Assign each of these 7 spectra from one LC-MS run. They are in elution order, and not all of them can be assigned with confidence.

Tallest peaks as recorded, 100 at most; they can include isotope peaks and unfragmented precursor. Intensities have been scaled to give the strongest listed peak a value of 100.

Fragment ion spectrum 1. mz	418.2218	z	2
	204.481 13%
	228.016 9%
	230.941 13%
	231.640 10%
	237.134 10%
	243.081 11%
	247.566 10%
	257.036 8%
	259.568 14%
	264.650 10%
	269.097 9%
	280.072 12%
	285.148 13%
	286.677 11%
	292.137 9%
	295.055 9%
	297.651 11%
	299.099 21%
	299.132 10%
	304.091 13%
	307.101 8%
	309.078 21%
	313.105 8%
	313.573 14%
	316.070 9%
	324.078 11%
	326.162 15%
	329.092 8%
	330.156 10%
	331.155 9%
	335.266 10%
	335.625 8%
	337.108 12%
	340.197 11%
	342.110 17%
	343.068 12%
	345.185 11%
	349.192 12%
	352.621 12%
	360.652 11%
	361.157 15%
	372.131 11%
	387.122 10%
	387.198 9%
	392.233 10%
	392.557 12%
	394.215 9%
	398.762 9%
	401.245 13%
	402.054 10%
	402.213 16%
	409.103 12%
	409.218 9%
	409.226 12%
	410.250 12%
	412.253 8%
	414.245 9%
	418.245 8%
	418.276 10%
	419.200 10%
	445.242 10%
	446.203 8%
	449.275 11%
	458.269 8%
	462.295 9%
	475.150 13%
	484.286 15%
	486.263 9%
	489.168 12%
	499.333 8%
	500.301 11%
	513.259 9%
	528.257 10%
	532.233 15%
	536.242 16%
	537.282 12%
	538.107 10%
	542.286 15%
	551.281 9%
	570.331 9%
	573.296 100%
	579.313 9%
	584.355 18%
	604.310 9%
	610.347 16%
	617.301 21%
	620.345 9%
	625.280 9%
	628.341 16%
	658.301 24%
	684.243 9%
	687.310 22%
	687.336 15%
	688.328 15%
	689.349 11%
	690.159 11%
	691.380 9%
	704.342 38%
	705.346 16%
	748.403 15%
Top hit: SGAKTQMI, probability 95%
Error: +2.5 ppm | Explained intensity: 18% | Cleavages seen: 6 of 7 | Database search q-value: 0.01
Peaks accounted for:
- 409.22: p-H2O++
- 445.24: b5
- 573.30: b6
- 620.35: y5
- 687.31: b7-NH3
- 691.38: y6
- 704.34: b7
- 705.35: b7 isotope
- 748.40: y7

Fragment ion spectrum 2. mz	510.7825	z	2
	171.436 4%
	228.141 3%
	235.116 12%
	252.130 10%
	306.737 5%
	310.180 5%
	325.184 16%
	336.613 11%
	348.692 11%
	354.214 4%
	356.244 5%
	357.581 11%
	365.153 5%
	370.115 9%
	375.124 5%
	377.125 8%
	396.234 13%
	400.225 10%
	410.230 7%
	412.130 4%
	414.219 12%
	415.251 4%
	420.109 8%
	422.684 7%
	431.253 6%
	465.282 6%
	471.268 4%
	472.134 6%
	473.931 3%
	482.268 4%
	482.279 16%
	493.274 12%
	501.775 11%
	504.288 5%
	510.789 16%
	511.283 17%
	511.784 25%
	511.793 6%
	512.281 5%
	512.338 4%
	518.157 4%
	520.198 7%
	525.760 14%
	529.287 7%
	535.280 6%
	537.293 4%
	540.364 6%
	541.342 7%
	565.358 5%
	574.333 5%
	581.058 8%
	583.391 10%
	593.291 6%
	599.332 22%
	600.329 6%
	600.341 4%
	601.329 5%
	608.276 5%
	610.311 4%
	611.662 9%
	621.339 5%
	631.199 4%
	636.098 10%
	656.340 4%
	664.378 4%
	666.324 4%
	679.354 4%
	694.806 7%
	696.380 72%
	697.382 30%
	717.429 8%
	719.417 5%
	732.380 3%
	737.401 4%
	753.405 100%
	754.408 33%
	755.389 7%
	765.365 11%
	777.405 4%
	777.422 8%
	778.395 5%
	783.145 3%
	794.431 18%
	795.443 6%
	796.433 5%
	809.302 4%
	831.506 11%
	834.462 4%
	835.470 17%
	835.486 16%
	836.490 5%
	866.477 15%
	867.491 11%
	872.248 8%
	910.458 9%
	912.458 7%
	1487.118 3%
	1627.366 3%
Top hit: GPIGPAGARGPA, probability 99%
Error: -0.8 ppm | Explained intensity: 40% | Cleavages seen: 10 of 11 | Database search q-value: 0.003
Peaks accounted for:
- 325.18: b4
- 348.69: y8++
- 400.23: y4
- 465.28: a6
- 471.27: y5
- 482.27: y11++
- 493.27: b6
- 501.78: p-H2O++
- 599.33: y7
- 600.33: y7 isotope
- 601.33: y7 2nd isotope
- 621.34: b8
- 679.35: y8-NH3
- 696.38: y8
- 697.38: y8 isotope
- 753.41: y9
- 754.41: y9 isotope
- 777.42: b9
- 834.46: b10
- 866.48: y10

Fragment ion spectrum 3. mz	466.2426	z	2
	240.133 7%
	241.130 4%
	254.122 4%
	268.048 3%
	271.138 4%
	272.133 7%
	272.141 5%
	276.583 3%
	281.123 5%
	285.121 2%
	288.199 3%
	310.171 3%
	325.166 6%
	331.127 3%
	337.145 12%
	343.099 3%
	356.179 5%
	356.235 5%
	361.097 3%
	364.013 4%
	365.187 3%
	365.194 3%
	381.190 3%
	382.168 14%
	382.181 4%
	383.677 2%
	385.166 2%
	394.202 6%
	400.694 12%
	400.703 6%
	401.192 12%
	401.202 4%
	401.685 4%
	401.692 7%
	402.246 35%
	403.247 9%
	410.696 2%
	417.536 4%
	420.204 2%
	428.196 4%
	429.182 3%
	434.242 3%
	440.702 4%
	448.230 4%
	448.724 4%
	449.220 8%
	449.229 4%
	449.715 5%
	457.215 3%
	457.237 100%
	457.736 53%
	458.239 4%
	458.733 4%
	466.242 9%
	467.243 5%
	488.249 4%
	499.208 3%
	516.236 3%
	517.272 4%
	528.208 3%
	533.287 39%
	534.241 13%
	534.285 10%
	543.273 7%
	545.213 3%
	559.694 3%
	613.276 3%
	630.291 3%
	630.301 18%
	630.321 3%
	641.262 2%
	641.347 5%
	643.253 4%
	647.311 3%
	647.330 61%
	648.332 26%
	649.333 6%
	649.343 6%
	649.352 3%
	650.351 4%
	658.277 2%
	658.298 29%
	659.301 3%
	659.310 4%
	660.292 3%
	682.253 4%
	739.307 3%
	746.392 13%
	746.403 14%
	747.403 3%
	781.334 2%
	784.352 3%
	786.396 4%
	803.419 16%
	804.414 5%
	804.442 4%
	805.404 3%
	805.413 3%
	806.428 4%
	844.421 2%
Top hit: QGVNMNRL, probability 99%
Error: +0.1 ppm | Explained intensity: 57% | Cleavages seen: 6 of 7 | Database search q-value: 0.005
Peaks accounted for:
- 271.14: int. GVN
- 365.19: y6-NH3++
- 381.19: b4-H2O
- 382.17: b4-NH3
- 400.69: b7++
- 401.19: b7++ isotope
- 401.69: b7++ 2nd isotope
- 402.25: y3
- 403.25: y3 isotope
- 457.24: p-H2O++
- 457.74: p-H2O++ isotope
- 458.24: p-H2O++ 2nd isotope
- 466.24: p++
- 516.24: int. NMNR
- 533.29: y4
- 534.29: y4 isotope
- 630.30: y5-NH3
- 647.33: y5
- 648.33: y5 isotope
- 649.33: y5 2nd isotope
- 746.40: y6
- 747.40: y6 isotope
- 786.40: y7-NH3
- 803.42: y7

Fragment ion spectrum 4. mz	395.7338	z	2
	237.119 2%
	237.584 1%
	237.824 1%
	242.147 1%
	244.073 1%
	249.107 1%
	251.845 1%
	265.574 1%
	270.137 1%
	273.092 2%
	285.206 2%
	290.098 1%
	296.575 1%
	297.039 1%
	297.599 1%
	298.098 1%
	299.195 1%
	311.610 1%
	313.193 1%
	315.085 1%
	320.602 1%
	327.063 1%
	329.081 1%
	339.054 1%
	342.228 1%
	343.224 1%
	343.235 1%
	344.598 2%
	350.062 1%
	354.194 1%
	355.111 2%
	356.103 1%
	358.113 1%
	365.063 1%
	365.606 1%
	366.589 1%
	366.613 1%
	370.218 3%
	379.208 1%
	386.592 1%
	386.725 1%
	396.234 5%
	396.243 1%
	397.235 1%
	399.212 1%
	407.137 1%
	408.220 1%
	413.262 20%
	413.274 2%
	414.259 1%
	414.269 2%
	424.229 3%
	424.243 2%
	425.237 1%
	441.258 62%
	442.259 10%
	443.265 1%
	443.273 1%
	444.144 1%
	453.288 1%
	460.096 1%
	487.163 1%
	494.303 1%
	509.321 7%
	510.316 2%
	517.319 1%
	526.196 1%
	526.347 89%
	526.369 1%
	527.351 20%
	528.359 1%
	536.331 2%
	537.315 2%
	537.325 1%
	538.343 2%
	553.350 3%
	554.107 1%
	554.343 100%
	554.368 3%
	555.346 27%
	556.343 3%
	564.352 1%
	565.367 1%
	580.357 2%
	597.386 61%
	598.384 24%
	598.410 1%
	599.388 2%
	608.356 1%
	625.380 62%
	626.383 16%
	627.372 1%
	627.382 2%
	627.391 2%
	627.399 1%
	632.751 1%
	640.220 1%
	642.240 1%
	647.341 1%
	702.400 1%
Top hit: AARAAIAF, probability 45%; alternatively RGVGALAF, probability 25%; alternatively VRGQLAF, probability 5%
The evidence is split between these peptides.
Peaks accounted for, taking the likeliest candidate:
- 313.19: b7++
- 342.23: a4
- 370.22: b4
- 386.73: p-H2O++
- 413.26: a5
- 414.27: a5 isotope
- 424.23: b5-NH3
- 441.26: b5
- 442.26: b5 isotope
- 443.27: b5 2nd isotope
- 526.35: a6
- 527.35: a6 isotope
- 528.36: a6 2nd isotope
- 536.33: b6-H2O
- 537.32: b6-NH3
- 554.34: b6
- 555.35: b6 isotope
- 597.39: a7
- 598.38: a7 isotope
- 599.39: a7 2nd isotope
- 608.36: b7-NH3
- 625.38: b7
- 626.38: b7 isotope
- 627.38: b7 2nd isotope
- 627.39: b7 2nd isotope
- 702.40: y7-NH3

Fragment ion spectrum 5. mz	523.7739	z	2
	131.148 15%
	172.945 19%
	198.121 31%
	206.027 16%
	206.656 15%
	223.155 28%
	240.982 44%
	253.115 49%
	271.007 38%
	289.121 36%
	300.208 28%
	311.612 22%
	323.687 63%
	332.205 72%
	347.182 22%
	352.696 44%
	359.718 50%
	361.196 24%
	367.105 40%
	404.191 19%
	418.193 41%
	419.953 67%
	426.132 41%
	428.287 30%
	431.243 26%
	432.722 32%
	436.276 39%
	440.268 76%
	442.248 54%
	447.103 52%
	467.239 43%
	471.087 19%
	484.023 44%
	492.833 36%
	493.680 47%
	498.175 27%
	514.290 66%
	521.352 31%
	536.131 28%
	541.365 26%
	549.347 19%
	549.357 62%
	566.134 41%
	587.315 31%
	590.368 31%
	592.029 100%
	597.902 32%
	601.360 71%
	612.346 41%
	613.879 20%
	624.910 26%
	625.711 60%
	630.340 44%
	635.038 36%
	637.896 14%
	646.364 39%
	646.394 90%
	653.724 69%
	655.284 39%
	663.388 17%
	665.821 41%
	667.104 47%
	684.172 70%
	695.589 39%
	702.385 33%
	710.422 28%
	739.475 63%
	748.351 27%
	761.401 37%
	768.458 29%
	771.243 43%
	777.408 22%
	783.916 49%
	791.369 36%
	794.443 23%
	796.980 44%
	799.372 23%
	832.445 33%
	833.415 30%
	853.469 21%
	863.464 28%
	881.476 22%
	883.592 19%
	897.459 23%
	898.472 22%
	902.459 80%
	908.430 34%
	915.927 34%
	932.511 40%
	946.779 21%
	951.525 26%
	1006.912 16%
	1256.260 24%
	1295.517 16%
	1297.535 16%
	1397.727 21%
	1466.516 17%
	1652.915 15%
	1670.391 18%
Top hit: KGLHLNMSF, probability 65%
Peaks accounted for:
- 253.12: y2
- 323.69: b6-NH3++
- 332.21: b6++
- 432.72: b8-NH3++
- 436.28: b4
- 549.35: b5
- 646.36: b6-NH3
- 663.39: b6
- 748.35: y6
- 777.41: b7-NH3
- 794.44: b7
- 863.46: b8-H2O
- 881.48: b8

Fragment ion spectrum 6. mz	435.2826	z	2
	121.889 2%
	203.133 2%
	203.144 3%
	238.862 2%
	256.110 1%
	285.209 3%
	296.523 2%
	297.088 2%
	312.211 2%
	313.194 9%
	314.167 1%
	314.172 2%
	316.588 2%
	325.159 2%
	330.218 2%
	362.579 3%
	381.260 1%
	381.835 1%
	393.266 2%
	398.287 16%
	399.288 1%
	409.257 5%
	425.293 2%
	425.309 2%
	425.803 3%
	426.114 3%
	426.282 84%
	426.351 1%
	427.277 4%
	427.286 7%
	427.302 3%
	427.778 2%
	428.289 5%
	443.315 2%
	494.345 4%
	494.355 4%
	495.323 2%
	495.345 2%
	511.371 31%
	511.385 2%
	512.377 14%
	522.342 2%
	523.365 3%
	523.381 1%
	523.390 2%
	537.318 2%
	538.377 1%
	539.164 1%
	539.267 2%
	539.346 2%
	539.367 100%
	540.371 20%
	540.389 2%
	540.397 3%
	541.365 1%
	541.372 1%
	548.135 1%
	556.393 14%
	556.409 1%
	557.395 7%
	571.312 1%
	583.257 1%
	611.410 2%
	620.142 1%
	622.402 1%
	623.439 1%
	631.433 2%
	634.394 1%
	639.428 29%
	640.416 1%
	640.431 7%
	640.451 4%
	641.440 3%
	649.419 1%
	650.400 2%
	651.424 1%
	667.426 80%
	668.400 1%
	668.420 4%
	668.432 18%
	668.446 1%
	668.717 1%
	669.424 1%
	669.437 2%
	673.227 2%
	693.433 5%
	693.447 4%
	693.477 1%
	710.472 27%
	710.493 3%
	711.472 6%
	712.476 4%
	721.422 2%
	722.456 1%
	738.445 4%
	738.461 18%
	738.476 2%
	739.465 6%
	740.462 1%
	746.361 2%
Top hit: RGVLLQAL, probability 90%
Error: +1.4 ppm | Explained intensity: 73% | Cleavages seen: 4 of 7 | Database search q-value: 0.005
Peaks accounted for:
- 314.17: y3-NH3
- 398.29: a4
- 399.29: a4 isotope
- 409.26: b4-NH3
- 426.28: b4
- 427.29: b4 isotope
- 511.37: a5
- 512.38: a5 isotope
- 522.34: b5-NH3
- 539.37: b5
- 540.37: b5 isotope
- 639.43: a6
- 640.43: a6 isotope
- 641.44: a6 2nd isotope
- 649.42: b6-H2O
- 650.40: b6-NH3
- 667.43: b6
- 668.43: b6 isotope
- 710.47: a7
- 711.47: a7 isotope
- 712.48: a7 2nd isotope
- 738.46: b7
- 739.47: b7 isotope
- 740.46: b7 2nd isotope

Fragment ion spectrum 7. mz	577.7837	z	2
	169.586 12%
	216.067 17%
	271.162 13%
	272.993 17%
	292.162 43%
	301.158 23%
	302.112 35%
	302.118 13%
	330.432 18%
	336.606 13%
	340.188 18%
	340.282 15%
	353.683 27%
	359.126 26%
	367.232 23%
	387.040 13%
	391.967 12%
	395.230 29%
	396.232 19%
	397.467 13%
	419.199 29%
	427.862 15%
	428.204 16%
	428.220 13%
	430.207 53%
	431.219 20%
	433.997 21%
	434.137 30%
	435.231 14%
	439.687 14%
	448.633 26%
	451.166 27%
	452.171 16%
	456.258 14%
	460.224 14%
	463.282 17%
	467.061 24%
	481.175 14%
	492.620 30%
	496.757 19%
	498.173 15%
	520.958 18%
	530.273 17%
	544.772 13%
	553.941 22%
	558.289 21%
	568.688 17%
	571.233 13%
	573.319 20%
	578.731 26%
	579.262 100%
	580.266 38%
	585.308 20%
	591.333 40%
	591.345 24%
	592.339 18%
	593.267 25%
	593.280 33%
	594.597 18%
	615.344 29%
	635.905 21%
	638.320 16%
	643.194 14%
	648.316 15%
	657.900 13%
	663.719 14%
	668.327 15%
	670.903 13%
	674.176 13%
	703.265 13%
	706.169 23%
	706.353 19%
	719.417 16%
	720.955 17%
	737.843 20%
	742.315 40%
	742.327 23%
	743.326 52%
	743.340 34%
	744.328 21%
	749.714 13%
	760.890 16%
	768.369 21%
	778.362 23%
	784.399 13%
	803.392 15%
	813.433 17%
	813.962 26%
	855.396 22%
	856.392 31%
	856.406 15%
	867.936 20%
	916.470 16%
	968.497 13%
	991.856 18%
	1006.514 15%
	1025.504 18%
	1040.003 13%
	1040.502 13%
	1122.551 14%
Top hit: EGLLYKWDM, probability 75%
Peaks accounted for:
- 395.23: b4-H2O
- 419.20: y6-H2O++
- 428.20: y6++
- 451.17: y3
- 452.17: y3 isotope
- 558.29: b5-H2O
- 742.33: y5
- 855.40: y6
- 856.41: y6 isotope
- 968.50: y7
- 1025.50: y8

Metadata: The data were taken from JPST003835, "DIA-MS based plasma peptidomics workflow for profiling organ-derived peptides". Sample species: Mus musculus. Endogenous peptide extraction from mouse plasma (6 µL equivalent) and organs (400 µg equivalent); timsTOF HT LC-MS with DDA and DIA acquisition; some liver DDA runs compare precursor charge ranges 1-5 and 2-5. Sample conditions: material: plasma; extract: endogenous peptide extract. Proteolytic digestion was not part of the sample preparation. Analysis was carried out on timsTOF HT.